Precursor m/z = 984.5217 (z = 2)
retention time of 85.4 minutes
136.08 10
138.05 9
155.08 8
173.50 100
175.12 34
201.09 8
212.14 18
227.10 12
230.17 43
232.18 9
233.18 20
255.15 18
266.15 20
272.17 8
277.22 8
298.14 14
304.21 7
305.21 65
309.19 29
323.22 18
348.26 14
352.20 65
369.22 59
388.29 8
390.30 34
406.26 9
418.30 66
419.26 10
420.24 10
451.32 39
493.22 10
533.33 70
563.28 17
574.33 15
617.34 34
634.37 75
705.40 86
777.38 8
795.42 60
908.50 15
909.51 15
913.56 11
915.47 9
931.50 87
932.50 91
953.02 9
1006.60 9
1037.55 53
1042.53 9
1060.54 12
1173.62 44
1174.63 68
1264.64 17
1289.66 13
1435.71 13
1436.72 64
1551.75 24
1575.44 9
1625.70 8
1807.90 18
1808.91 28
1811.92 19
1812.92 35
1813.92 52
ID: [TMTpro]-LDFDLEPEAPPAPPR
Assignment confidence: confident, 99%
Chemical formula: C84[13C]7H139N19[15N]2O27
Precursor error: -1.8 ppm
Explained intensity: 58%
Bonds covered: 10 of 14
Protein: Serine/threonine-protein kinase N2 (Pkn2, O08874)
Location: 567-581
Neutral mass: 1967.029 Da
Stretches of unproven order: F3-D4, P7-E8, P10-A12
Ion assignments: 175.12 y1+ | 272.17 y2+ | 369.22 y3+ | 634.37 y6+ | 705.40 y7+ | 931.50 y9+ | 1060.54 y10+ | 1173.62 y11+ | 1435.71 y13+ | 418.30 b1+ | 533.33 b2+ | 795.42 b4+ | 908.50 b5+ | 1037.55 b6+ | 255.15 y2-NH3+ | 352.20 y3-NH3+ | 617.34 y6-NH3+ | 1042.53 y10-H2O+ | 390.30 a1+ | 201.09 internal-EA | 227.10 internal-EP | 266.15 internal-APP | 298.14 internal-PEA | 563.28 internal-PEAPPA | 305.21 cleaved tag | 909.51 b5+ M+1 | 932.50 y9+ M+1

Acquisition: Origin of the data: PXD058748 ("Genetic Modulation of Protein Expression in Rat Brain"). The sample material stems from Rattus norvegicus. Protease used: trypsin. MS2 spectra: HCD, acquired on Orbitrap Fusion.